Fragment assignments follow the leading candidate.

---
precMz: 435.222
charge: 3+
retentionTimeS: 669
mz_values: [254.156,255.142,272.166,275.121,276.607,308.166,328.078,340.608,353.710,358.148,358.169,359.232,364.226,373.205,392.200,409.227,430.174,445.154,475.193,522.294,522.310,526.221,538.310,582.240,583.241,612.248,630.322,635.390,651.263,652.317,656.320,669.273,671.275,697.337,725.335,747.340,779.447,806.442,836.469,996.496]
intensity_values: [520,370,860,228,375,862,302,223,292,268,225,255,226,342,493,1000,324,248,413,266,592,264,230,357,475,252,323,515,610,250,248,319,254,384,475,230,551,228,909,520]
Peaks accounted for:
y2+ +PR: 272.166
y3+ +H: 409.227
y4+ +I: 522.310
y5+ +L: 635.390
y7+ +GS: 779.447
y8+ +G: 836.469
y9+ +C(cam): 996.496
b3+ +GHI: 308.166
b6+ +C(cam)GG: 582.240
b7+ +S: 669.273
y2-NH3+: 255.142
y3-NH3+: 392.200
b7-H2O+: 651.263
Likeliest peptide: GHIC(cam)GGSLIHPR
How sure: 99%
Modifications: carbamidomethylation on C4 | Formula: C55H90N20O15S | Explained intensity: 49% | Observed mass: 1302.644 Da | Cleavage: one end was not made by the enzyme | Order taken from the database: G1-I3, P11-R12

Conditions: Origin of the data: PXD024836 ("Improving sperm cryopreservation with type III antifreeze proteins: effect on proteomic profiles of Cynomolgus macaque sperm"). The proteins underwent trypsin digestion. MS used: timsTOF Pro.